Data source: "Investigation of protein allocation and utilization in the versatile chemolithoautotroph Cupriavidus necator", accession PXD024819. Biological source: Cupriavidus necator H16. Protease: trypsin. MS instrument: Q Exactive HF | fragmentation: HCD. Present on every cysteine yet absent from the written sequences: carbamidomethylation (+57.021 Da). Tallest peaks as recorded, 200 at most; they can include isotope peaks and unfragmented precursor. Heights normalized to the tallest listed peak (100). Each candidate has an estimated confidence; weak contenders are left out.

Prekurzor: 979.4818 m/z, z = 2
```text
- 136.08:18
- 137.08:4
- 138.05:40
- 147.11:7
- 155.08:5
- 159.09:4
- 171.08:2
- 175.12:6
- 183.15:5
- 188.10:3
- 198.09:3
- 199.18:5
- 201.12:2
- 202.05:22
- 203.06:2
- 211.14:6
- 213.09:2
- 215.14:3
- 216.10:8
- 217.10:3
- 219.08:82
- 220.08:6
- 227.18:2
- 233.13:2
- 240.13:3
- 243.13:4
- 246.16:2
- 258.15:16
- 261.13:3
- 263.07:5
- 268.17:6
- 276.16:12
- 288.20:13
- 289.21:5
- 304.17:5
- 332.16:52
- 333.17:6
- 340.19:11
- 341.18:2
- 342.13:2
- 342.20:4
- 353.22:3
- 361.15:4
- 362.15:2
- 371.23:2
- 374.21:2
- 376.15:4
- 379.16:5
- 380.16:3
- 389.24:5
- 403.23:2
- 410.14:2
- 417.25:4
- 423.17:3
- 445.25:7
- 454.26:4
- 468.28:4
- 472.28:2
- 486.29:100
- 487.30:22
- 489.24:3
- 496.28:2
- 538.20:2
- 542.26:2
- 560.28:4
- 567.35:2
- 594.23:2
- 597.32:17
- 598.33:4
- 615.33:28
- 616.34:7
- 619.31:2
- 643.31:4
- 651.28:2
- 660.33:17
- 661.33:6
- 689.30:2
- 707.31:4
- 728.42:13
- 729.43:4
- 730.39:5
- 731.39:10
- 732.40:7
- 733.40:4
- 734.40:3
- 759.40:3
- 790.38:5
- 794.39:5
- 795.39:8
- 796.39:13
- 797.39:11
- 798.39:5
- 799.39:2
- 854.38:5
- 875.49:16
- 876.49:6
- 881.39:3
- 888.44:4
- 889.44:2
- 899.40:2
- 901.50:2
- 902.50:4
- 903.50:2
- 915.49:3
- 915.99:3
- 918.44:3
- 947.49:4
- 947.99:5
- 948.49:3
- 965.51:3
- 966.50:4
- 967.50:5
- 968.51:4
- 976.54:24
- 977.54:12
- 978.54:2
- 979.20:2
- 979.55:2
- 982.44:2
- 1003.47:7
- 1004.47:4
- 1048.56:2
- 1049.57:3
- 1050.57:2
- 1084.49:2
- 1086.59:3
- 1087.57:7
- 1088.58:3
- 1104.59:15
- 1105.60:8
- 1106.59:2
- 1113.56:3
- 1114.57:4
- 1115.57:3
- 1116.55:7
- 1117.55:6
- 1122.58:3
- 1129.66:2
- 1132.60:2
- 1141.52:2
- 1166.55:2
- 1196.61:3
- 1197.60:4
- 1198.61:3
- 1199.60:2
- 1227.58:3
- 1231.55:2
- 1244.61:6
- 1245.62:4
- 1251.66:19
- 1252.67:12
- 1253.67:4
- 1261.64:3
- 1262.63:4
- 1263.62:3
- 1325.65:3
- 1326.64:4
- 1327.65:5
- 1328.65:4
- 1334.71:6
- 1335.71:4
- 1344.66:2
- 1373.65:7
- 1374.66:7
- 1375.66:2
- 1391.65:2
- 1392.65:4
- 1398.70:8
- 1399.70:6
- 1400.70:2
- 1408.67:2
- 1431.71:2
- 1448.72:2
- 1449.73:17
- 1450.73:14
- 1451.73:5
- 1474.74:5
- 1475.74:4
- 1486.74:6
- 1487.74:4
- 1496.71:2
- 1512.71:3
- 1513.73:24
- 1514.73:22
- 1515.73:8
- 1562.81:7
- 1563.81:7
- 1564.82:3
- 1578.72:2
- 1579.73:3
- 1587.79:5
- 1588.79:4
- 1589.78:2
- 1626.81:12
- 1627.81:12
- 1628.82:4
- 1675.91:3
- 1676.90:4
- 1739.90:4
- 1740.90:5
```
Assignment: AM(ox)ILDM(ox)FQTFIEPLEK
Certainty: 0.99
Molecular formula: C89H140N18O27S2
Calculated monoisotopic mass: 1956.9577 Da
Backbone bonds with an ion: 14 of 15
Source protein: Putative phosphoenolpyruvate synthase regulatory protein (H16_A2039, Q0KA32)
Measured neutral mass: 1956.949 Da
Annotated peaks: 147.11 y(1) | 155.08 b(2)-CH4SO | 183.15 int(PL-CO) | 199.18 int(IL-CO) | 211.14 int(PL) | 215.14 int(IE-CO) | 219.08 b(2) | 220.08 b(2) 13C | 227.18 int(IL) | 233.13 int(M(ox)I-CO) | 243.13 int(IE) | 258.15 y(2)-H2O | 261.13 int(M(ox)I) | 263.07 int(DM(ox)) | 268.17 b(3)-CH4SO | 276.16 y(2) | 304.17 a(3) | 332.16 b(3) | 333.17 b(3) 13C | 340.19 int(IEP) | 342.20 int(ILD) | 371.23 y(3)-H2O | 374.21 int(M(ox)IL) | 376.15 int(LDM(ox)) | 389.24 y(3) | 410.14 int(DM(ox)F) | 417.25 a(4) | 423.17 int(M(ox)FQ) | 445.25 b(4) | 468.28 y(4)-H2O | 486.29 y(4) | 487.30 y(4) 13C | 489.24 int(M(ox)ILD) | 496.28 b(5)-CH4SO | 538.20 int(DM(ox)FQ) | 542.26 b(5)-H2O | 560.28 b(5) | 597.32 y(5)-H2O | 598.33 y(5)-H2O 13C | 615.33 y(5) | 616.34 y(5) 13C | 643.31 b(6)-CH4SO | 689.30 b(6)-H2O | 707.31 b(6) | 728.42 y(6) | 790.38 b(7)-CH4SO | 854.38 b(7) | 875.49 y(7) | 876.49 y(7) 13C | 918.44 b(8)-CH4SO | 976.54 y(8) | 977.54 y(8) 13C | 978.54 y(8) 13C2 | 979.55 y(8) 13C3 | 982.44 b(8) | 1086.59 y(9)-H2O | 1087.57 y(9)-NH3 | 1088.58 y(9)-NH3 13C | 1104.59 y(9) | 1105.60 y(9) 13C | 1166.55 b(10)-CH4SO | 1251.66 y(10) | 1252.67 y(10) 13C | 1253.67 y(10) 13C2 | 1334.71 y(11)-CH4SO | 1335.71 y(11)-CH4SO 13C | 1398.70 y(11) | 1399.70 y(11) 13C | 1400.70 y(11) 13C2 | 1408.67 b(12)-CH4SO | 1449.73 y(12)-CH4SO | 1450.73 y(12)-CH4SO 13C | 1451.73 y(12)-CH4SO 13C2 | 1496.71 y(12)-NH3 | 1513.73 y(12) | 1514.73 y(12) 13C | 1515.73 y(12) 13C2 | 1562.81 y(13)-CH4SO | 1563.81 y(13)-CH4SO 13C | 1564.82 y(13)-CH4SO 13C2 | 1626.81 y(13) | 1627.81 y(13) 13C | 1628.82 y(13) 13C2 | 1739.90 y(14) | 1740.90 y(14) 13C